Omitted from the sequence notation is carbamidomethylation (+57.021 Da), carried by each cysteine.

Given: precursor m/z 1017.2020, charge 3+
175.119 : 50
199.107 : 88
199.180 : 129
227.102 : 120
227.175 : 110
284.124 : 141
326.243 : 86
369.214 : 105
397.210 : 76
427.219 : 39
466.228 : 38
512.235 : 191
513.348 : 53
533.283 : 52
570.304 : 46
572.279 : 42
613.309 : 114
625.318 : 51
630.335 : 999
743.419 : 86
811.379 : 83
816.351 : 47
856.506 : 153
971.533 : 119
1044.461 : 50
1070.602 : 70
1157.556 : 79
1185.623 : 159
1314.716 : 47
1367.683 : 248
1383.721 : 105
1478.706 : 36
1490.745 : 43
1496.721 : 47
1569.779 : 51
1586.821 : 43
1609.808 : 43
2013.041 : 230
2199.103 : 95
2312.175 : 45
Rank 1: LIPEGIDIGEPLTDCLKDVDLIPPFNR
Est. probability: 0.98
Elemental formula: C137H221N33O43S
Monoisotopic mass: 3048.5842 Da
Precursor error: -0.0 ppm
Share of listed intensity explained: 72%
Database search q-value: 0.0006
Stretches of unproven order: P3-D7, G9-E10, P11-D14, C15-K17, P24-N26
Identified fragments:
175.119	y1
199.107	int(PE-CO)
199.180	a2
227.102	int(PE)
227.175	b2
284.124	int(PEG)
397.210	int(IPEG)
427.219	int(PLTD)
512.235	int(PEGID)
533.283	y4
613.309	y5-NH3
625.318	int(PEGIDI)
630.335	y5
743.419	y6
856.506	y7
971.533	y8
1070.602	y9
1185.623	y10
1586.821	y13
2013.041	y17
2199.103	y19
2312.175	y20

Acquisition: The analysed material came from Cricetulus griseus. Experimental condition: strain: CHO cells; material: cells; extract: membrane fraction. The peptides result from digestion with trypsin. Recorded on Q Exactive HF. The software merged each recognised isotope cluster into one peak at charge 1.